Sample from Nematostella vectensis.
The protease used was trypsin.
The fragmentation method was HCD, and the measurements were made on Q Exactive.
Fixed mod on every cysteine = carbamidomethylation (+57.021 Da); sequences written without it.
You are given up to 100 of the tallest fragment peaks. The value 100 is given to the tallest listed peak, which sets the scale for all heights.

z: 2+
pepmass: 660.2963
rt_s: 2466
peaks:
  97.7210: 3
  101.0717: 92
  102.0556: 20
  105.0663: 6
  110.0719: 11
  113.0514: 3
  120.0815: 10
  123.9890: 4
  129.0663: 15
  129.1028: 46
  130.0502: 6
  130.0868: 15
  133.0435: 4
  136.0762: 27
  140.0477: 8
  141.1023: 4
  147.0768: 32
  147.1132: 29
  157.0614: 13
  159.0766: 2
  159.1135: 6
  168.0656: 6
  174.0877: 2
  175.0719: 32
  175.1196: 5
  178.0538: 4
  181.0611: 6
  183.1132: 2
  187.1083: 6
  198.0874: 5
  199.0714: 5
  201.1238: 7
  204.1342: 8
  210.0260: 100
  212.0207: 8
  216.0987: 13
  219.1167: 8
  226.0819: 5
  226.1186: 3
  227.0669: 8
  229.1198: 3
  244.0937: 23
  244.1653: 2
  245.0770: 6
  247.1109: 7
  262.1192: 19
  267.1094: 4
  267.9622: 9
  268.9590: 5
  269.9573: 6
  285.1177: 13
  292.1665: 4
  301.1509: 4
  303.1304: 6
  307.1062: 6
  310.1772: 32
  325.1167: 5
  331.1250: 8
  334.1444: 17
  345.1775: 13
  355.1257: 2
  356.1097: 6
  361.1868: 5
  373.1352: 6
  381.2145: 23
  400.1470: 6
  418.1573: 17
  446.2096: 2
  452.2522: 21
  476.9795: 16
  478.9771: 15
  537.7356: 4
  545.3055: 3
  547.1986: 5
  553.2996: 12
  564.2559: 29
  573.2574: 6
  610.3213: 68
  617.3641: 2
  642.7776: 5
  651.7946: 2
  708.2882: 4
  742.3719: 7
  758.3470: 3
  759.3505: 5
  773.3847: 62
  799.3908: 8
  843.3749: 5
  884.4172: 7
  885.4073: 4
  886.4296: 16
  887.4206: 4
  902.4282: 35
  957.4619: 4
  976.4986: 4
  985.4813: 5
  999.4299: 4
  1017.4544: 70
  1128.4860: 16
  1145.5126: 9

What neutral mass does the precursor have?
A neutral mass of 1318.578 Da follows from (m/z − 1.00728) × 2.

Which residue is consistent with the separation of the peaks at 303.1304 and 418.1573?
The two peaks differ by 115.0269; this matches aspartate (D), residue mass 115.0269.

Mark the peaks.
{"147.1132": "y1 +K", "310.1772": "y2 +Y", "381.2145": "y3 +A", "452.2522": "y4 +A", "553.2996": "y5 +T", "610.3213": "y6 +G", "773.3847": "y7 +Y", "902.4282": "y8 +E", "1017.4544": "y9 +D", "1145.5126": "y10 +Q", "573.2574": "y10++", "175.0719": "b2 +SS", "303.1304": "b3 +Q", "418.1573": "b4 +D", "547.1986": "b5 +E", "129.1028": "y1-H2O", "130.0868": "y1-NH3", "292.1665": "y2-H2O", "884.4172": "y8-H2O", "885.4073": "y8-NH3", "1128.4860": "y10-NH3", "564.2559": "y10-H2O++", "157.0614": "b2-H2O", "285.1177": "b3-H2O", "400.1470": "b4-H2O", "147.0768": "a2", "159.0766": "int(GT)", "198.0874": "int(SQ-H2O)", "216.0987": "int(SQ)", "227.0669": "int(DE-H2O)", "244.0937": "int(QD)", "245.0770": "int(DE)", "301.1509": "int(GTAA)", "331.1250": "int(SQD)", "355.1257": "int(QDE-H2O)", "373.1352": "int(QDE)", "101.0717": "imm Q", "102.0556": "imm E", "136.0762": "imm Y"}

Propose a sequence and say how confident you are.
1. SSQDEYGTAAYK: 0.99

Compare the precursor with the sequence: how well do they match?
We calculate m/z 660.2911, so the error is +7.8 ppm.